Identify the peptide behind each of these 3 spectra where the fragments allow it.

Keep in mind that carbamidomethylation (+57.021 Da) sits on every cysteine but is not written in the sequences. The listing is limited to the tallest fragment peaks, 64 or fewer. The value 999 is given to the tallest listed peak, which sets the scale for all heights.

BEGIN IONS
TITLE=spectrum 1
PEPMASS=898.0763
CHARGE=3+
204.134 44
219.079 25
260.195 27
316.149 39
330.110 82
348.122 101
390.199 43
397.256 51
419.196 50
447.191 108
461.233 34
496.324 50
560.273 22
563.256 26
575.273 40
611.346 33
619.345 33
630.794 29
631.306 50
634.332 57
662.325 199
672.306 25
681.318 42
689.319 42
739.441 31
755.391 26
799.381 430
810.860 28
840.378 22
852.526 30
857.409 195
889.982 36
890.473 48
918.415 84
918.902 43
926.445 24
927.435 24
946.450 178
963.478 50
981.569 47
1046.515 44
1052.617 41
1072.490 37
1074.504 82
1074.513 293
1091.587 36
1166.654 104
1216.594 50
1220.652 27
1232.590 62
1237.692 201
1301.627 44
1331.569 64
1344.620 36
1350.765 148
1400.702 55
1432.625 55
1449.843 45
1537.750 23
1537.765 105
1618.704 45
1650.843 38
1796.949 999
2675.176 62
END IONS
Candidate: no reliable match

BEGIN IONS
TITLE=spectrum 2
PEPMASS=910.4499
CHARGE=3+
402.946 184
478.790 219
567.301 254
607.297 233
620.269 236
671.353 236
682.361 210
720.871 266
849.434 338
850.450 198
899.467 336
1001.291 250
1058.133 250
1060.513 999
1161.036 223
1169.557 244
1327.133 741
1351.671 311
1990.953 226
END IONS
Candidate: no reliable match

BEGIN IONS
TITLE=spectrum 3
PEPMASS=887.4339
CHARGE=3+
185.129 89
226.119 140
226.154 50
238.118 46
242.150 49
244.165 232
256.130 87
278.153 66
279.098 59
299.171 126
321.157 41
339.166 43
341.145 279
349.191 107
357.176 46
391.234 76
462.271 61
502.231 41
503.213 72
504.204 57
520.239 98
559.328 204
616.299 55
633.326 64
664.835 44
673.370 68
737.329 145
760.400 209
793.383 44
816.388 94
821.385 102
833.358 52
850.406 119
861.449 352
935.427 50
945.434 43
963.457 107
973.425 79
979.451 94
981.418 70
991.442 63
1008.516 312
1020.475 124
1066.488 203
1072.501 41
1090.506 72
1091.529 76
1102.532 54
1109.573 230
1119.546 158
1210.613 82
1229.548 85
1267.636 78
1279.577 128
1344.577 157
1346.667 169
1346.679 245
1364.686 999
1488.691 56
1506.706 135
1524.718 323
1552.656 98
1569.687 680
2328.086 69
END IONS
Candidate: no peptide assigned

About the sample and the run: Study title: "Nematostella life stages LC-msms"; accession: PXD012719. The analysed material came from Nematostella vectensis. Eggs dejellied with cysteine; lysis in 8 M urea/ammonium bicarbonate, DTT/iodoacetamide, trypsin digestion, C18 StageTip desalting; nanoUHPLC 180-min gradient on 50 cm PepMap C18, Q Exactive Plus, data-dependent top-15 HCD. The peptides result from digestion with trypsin. Where isotope peaks gave a fragment's charge, it was converted to its singly charged m/z.